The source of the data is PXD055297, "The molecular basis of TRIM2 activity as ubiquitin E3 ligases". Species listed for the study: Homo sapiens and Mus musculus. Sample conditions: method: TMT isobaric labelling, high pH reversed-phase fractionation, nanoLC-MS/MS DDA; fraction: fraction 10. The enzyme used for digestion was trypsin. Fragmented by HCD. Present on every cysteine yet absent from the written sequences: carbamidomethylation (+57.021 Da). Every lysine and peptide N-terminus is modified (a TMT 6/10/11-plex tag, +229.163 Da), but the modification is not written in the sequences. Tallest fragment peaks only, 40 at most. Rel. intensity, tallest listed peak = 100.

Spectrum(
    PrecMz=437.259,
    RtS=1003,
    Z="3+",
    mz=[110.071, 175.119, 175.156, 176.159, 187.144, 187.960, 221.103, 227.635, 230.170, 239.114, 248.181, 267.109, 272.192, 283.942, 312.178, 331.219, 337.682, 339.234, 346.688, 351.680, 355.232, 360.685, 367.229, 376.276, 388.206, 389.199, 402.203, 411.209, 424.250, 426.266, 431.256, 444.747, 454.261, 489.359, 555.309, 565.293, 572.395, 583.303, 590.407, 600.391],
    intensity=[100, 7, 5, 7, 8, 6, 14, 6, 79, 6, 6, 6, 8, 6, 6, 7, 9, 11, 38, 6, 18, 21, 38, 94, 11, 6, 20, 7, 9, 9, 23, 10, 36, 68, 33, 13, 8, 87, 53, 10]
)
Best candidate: HSEHTLK
Estimated confidence: firm, 99%
Not ruled out: none
Mods: only the fixed ones; Bond coverage: 6 of 6; Source protein: Archaemetzincin-2 (Amz2, Q400C8); Residues: 6-12; Protein's organism: Mus musculus; Observed mass: 1308.755 Da; Order taken from the database: none
Peak labels: y1 = 376.276, y2 = 489.359, y3 = 590.407, b1 = 367.229, b2 = 454.261, b2++ = 227.635, b3 = 583.303, b4++ = 360.685, b5++ = 411.209, y3-H2O = 572.395, y4-H2O++ = 355.232, b3-H2O = 565.293, b4-H2O++ = 351.680, b5-H2O++ = 402.203, a1 = 339.234, a2 = 426.266, a3 = 555.309, precursor-H2O+++ = 431.256, internal HT-H2O = 221.103, internal HT = 239.114, internal EH = 267.109, H immonium = 110.071, tag ion = 230.170